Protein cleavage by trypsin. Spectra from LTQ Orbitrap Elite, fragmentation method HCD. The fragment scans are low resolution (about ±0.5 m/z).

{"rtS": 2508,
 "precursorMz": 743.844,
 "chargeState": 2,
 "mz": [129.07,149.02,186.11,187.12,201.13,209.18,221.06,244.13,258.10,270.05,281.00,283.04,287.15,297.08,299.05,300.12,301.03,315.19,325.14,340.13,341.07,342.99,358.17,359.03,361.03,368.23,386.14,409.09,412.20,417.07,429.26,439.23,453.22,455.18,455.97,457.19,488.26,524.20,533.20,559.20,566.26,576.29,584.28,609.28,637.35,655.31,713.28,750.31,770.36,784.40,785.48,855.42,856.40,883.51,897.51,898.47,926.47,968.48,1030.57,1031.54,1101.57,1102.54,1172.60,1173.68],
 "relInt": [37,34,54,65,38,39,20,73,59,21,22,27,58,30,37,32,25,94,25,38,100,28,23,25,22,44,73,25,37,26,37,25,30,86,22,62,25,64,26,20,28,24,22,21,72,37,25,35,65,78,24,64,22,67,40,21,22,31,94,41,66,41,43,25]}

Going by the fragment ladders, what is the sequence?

Precursor (2+) at m/z 743.844: neutral mass 1485.673 Da.

Start at 19.018 (water plus a proton) and follow the y series from the C-terminus:
y? 455.18: +436.16 = a stretch of undetermined residues
y? 584.28: +129.10 = E
y? 655.31: +71.03 = A
y? 770.36: +115.05 = D
y? 883.51: +113.15 = L/I
y? 1030.57: +147.06 = F
y? 1101.57: +71.00 = A
y? 1172.60: +71.03 = A
Subtracting the last y ion from MH+: 314.08 = a gap that fits K/Q + W (order open)

b series, N-terminal residue first, counted from a proton (1.007):
b? 129.07: +128.06 = a gap that fits K/Q, or A + G (order open)
b? 186.11: +57.04 = G
b? 315.19: +129.08 = E
b? 386.14: +70.95 = A
b? 457.19: +71.05 = A

Reading, N- to C-terminus: {128.06}GEAAFLDAE{436.16} (unresolved stretches are given as masses). L stands for leucine or isoleucine, which have the same mass.

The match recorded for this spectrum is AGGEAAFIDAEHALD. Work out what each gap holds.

128.06 = AG (calculated 128.059)
436.16 = HALD (calculated 436.207)
The peptide's calculated mass is 1485.674 Da.

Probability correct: 0.99
Annotation: 455.18 y4; 584.28 y5; 655.31 y6; 770.36 y7; 883.51 y8; 1030.57 y9; 1101.57 y10; 1172.60 y11; 129.07 b2; 186.11 b3; 315.19 b4; 386.14 b5; 457.19 b6; 566.26 y5-H2O; 297.08 b4-H2O; 368.23 b5-H2O; 439.23 b6-H2O; 287.15 a4; 358.17 a5; 429.26 a6; 576.29 a7 or b12-H2O^2; 1031.54 y9 iso1; 1102.54 y10 iso1; 1173.68 y11 iso1